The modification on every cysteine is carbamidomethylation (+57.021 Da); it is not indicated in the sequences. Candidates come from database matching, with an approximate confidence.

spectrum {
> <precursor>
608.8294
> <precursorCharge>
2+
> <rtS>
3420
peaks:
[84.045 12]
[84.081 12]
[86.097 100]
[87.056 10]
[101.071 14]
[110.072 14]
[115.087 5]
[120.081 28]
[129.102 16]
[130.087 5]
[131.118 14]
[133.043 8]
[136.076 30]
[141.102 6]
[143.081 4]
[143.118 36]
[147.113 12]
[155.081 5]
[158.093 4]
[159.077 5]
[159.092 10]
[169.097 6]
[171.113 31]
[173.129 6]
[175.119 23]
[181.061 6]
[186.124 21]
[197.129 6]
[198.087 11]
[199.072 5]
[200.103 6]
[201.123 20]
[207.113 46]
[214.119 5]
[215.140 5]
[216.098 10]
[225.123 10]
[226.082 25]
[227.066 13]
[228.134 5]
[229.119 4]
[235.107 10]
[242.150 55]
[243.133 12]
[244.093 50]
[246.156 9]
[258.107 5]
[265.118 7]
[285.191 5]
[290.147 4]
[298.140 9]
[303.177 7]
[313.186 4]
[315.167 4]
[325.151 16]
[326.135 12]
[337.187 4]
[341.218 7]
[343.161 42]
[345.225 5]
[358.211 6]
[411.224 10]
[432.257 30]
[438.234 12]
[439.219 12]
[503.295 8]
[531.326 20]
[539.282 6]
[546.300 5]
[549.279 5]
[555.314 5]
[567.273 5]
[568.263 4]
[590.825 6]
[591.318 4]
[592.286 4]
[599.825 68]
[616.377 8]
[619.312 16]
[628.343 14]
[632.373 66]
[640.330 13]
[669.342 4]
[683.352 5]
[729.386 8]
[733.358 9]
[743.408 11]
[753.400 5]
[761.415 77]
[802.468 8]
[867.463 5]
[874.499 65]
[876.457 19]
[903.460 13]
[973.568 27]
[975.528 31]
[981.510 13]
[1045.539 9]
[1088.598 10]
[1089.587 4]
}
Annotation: 84.045 (Imm-E-H2O); 86.097 (Imm-L/I); 101.071 (a1+); 143.118 (int(VA-CO)); 158.093 (y1-NH3+); 171.113 (int(VA)); 173.129 (int(TV-CO)); 175.119 (y1+); 201.123 (int(TV)); 215.140 (int(LE-CO)); 216.098 (a2+); 225.123 (int(LE-H2O)); 226.082 (b2-H2O+); 227.066 (b2-NH3+); 243.133 (int(LE)); 244.093 (b2+); 246.156 (y2+); 315.167 (a3+); 325.151 (b3-H2O+); 326.135 (b3-NH3+); 343.161 (b3+); 345.225 (y3+); 432.257 (y4+); 438.234 (b4-H2O+); 439.219 (b4-NH3+); 531.326 (y5+); 567.273 (b5-H2O+); 568.263 (b5-NH3+); 599.825 (prec-H2O++); 632.373 (y6+); 743.408 (y7-H2O+); 761.415 (y7+); 874.499 (y8+); 973.568 (y9+); 1088.598 (y10+)
Best candidate: QDVLETVSVAR
Certainty: 99%
Mods: none
Molecular formula: C51H89N15O19
Monoisotopic mass: 1215.6459 Da
Mass error: -1.4 ppm
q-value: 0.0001
Likely co-fragmented peptide: GDNEWITVGAR (2+, m/z 609.30): 303.177 (y3+); 503.295 (y5+); 616.377 (y6+); 1045.539 (y9+)

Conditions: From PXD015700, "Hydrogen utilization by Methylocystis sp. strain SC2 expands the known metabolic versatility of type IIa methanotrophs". Species: Methylocystis hydrogenophila. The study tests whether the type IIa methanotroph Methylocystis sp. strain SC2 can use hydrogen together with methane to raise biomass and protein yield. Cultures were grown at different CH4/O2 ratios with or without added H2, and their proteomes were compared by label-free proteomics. Sample conditions: strain: SC2; material: cells. Proteins were proteolysed with trypsin. Data were collected on Q Exactive.